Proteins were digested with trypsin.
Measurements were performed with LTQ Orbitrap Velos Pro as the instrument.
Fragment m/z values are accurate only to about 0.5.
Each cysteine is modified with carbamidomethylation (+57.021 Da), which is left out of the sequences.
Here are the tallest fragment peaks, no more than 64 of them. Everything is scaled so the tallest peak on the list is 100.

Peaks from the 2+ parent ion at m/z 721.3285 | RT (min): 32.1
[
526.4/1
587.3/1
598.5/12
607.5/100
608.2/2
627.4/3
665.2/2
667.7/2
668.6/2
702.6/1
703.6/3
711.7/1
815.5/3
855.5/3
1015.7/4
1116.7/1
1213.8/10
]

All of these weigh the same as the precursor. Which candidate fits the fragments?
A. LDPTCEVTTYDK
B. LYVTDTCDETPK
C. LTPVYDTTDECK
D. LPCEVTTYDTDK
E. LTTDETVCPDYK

A, sequence LDPTCEVTTYDK.

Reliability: high
Marked peaks: y4 (526.4); y5 (627.4); y7 (855.5); y8 (1015.7); y10 (1213.8); y10 2+ (607.5); y11 2+ (665.2); b5 (587.3); b7 (815.5); y10-H2O 2+ (598.5)